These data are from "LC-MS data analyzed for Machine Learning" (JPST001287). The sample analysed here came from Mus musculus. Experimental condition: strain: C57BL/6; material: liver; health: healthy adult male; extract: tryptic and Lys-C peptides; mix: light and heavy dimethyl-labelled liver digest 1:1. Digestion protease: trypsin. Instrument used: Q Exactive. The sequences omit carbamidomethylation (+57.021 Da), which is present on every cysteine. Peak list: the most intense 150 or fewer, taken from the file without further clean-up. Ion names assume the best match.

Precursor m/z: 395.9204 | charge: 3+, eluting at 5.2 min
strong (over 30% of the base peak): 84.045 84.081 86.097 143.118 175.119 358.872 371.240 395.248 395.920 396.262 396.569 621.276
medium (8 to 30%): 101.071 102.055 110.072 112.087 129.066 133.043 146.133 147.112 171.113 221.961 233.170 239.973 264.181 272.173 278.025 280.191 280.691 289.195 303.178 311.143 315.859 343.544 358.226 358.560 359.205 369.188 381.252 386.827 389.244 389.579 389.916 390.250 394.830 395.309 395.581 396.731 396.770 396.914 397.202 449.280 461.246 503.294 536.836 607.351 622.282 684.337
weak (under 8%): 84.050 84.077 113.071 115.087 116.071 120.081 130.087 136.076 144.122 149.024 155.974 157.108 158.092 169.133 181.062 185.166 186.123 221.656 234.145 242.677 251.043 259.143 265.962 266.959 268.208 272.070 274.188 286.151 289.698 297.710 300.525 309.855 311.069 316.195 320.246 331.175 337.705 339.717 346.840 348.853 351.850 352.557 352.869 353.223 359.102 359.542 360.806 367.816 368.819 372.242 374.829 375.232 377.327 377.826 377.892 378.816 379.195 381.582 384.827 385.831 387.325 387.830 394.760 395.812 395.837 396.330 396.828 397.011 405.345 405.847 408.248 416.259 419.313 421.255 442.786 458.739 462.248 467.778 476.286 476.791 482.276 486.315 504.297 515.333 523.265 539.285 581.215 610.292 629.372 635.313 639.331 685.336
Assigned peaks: {"86.097": "imm(L/I)", "110.072": "imm(H)", "112.087": "imm(R-NH3)", "120.081": "imm(F)", "157.108": "y1-H2O", "158.092": "y1-NH3", "175.119": "y1", "274.188": "y2", "289.195": "y4^2+", "289.698": "y4^2+ isotope", "339.717": "y5^2+", "358.226": "y8^3+", "358.560": "y8^3+ isotope", "389.916": "p-H2O^3+", "390.250": "p-H2O^3+ isotope", "395.920": "p^3+", "408.248": "y6^2+", "421.255": "y3", "486.315": "y7^2+", "536.836": "y8^2+"}
Likeliest peptide: LTK[Dimethyl]HTK[Dimethyl]FVR
Assignment confidence: likely